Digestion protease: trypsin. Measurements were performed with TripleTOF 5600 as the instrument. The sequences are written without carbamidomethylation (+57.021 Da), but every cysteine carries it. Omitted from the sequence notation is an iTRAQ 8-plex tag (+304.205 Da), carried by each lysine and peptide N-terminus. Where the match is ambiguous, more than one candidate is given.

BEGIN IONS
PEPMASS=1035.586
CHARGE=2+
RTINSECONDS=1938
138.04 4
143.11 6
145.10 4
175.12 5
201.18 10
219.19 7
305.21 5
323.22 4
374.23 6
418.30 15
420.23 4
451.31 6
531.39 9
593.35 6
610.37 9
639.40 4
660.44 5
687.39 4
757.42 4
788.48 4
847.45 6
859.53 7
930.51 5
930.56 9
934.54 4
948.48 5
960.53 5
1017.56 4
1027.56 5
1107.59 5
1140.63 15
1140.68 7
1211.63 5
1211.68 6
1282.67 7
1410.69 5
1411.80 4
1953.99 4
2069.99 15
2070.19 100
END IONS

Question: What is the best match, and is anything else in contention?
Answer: LLEQAAPSAQFPPLQR
Confidence: 99%
Alternatives: none

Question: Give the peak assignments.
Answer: y1 at 175.12, intact tag at 305.21, b1 at 418.30, b2 at 531.39, y5-NH3 at 593.35, y5 at 610.37, b3 at 660.44, y6 at 757.42, b4 at 788.48, b5 at 859.53, b6 at 930.56, y10 at 1140.63, y12 at 1282.67

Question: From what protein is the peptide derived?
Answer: Nuclear pore protein (Ahy_A08g040229, A0A445BYJ1), residues 19 to 34; the same sequence is also encoded elsewhere (other genes: 1).

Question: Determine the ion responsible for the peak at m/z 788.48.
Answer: The identity of the m/z 788.48 peak is b4: the first 4 residues (LLEQ), charge 1+.

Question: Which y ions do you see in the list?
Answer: y1, y5, y6, y10 and y12.